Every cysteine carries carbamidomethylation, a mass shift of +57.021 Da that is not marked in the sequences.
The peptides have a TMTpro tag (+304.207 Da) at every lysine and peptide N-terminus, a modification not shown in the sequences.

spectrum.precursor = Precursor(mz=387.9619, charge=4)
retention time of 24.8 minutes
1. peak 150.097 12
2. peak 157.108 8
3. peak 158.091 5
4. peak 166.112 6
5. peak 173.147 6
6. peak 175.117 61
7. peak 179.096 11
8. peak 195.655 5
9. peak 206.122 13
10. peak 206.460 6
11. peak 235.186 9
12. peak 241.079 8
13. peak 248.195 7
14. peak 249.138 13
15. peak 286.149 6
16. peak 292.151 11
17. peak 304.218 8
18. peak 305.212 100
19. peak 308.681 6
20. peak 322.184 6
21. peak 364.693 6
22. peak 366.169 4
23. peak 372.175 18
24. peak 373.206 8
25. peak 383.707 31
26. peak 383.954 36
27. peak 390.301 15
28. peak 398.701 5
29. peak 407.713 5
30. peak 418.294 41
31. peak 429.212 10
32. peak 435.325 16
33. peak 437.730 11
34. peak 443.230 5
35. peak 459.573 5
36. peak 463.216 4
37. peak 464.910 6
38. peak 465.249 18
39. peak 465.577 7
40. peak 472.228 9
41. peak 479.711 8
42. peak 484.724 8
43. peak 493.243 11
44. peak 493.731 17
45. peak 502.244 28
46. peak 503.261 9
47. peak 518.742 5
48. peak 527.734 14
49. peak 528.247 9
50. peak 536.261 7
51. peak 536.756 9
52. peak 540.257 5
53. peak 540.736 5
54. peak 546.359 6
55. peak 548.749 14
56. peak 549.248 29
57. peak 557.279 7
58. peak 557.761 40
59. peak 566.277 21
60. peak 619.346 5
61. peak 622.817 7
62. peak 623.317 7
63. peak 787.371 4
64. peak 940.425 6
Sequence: LQEEERERR
Posterior probability: 99%
Other possibilities: none
Formula: C57[13C]7H110N20[15N]2O22
Theoretical neutral mass: 1547.8341 Da
Explained intensity: 61%
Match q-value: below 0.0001
Precursor neutral mass: 1547.818 Da
Order not fixed by the main ion series: R6-E7
Peak assignments:
1. peak 150.097 12 <?>
2. peak 157.108 8 <y1-18>
3. peak 158.091 5 <y1-17>
4. peak 166.112 6 <y2^2+>
5. peak 173.147 6 <?>
6. peak 175.117 61 <y1>
7. peak 179.096 11 <?>
8. peak 195.655 5 <?>
9. peak 206.122 13 <y4^3+>
10. peak 206.460 6 <?>
11. peak 235.186 9 <?>
12. peak 241.079 8 <?>
13. peak 248.195 7 <?>
14. peak 249.138 13 <y5^3+>
15. peak 286.149 6 <int ER>
16. peak 292.151 11 <y6^3+>
17. peak 304.218 8 <?>
18. peak 305.212 100 <tag ion>
19. peak 308.681 6 <y4^2+>
20. peak 322.184 6 <?>
21. peak 364.693 6 <y5-17^2+>
22. peak 366.169 4 <?>
23. peak 372.175 18 <?>
24. peak 373.206 8 <y5^2+>
25. peak 383.707 31 <p-17^4+>
26. peak 383.954 36 <p-17^4+ isotope>
27. peak 390.301 15 <a1>
28. peak 398.701 5 <?>
29. peak 407.713 5 <?>
30. peak 418.294 41 <b1>
31. peak 429.212 10 <y6-17^2+>
32. peak 435.325 16 <?>
33. peak 437.730 11 <y6^2+>
34. peak 443.230 5 <y3-17>
35. peak 459.573 5 <?>
36. peak 463.216 4 <?>
37. peak 464.910 6 <?>
38. peak 465.249 18 <?>
39. peak 465.577 7 <?>
40. peak 472.228 9 <?>
41. peak 479.711 8 <?>
42. peak 484.724 8 <?>
43. peak 493.243 11 <y7-18^2+>
44. peak 493.731 17 <y7-17^2+>
45. peak 502.244 28 <y7^2+>
46. peak 503.261 9 <?>
47. peak 518.742 5 <?>
48. peak 527.734 14 <?>
49. peak 528.247 9 <?>
50. peak 536.261 7 <?>
51. peak 536.756 9 <?>
52. peak 540.257 5 <?>
53. peak 540.736 5 <?>
54. peak 546.359 6 <b2>
55. peak 548.749 14 <?>
56. peak 549.248 29 <?>
57. peak 557.279 7 <y8-18^2+>
58. peak 557.761 40 <y8-17^2+>
59. peak 566.277 21 <y8^2+>
60. peak 619.346 5 <?>
61. peak 622.817 7 <?>
62. peak 623.317 7 <?>
63. peak 787.371 4 <?>
64. peak 940.425 6 <?>

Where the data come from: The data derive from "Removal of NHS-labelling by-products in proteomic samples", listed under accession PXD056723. Species in the dataset: Homo sapiens and Bos taurus. Tryptic digests labelled with TMTpro, quenched/treated with Tris, hydroxylamine or methylamine (or methanol, ammonium hydroxide for protein mix, 3 h); channels pooled and phosphopeptides enriched with magnetic Zr IMAC beads; LC-MS/MS on Orbitrap Ascend. Sample details: strain: Expi293; material: cell line tryptic peptides; treatment: Tris quench. The sample was digested using trypsin. MS/MS on Orbitrap Ascend, fragmentation by HCD.